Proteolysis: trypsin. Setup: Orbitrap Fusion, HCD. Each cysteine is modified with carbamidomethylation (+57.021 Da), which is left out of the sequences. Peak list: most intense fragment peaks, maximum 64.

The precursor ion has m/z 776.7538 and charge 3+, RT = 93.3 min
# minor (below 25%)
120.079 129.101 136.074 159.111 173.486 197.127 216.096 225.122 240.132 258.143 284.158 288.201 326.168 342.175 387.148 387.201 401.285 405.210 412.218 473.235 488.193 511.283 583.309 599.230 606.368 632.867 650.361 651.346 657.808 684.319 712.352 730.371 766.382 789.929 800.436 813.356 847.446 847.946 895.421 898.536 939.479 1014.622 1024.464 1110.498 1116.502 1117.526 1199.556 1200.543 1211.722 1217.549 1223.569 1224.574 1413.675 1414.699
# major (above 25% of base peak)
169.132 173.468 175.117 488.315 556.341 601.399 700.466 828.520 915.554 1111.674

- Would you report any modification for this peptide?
  None.

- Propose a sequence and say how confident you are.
  EKFPVEPSSDTPVSQVLSLIR
Match confidence: very strong
Also possible: none close

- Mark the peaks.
  120.079 (Imm-F), 169.132 (PV-CO internal), 175.117 (y_1), 197.127 (PV internal), 216.096 (SQ internal), 240.132 (b_2-H2O), 258.143 (b_2), 284.158 (PVS internal), 288.201 (y_2), 326.168 (PVE internal), 387.148 (PSSD internal), 387.201 (b_3-H2O), 401.285 (y_3), 405.210 (b_3), 412.218 (PVSQ internal), 473.235 (FPVE internal), 488.193 (PSSDT internal), 488.315 (y_4), 511.283 (PVSQV internal), 556.341 (y_10++), 601.399 (y_5), 657.808 (b_12++), 700.466 (y_6), 730.371 (b_6), 828.520 (y_7), 898.536 (y_8-NH3), 915.554 (y_8), 1014.622 (y_9), 1111.674 (y_10), 1116.502 (b_10), 1199.556 (b_11-H2O), 1217.549 (b_11), 1413.675 (b_13)

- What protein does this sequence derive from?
  Lipase maturation factor (H4Q32_021820, A0ABQ8MSD2), residues 595 to 615.

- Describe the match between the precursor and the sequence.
  Calculated m/z 776.7530 implies an error of +1.0 ppm.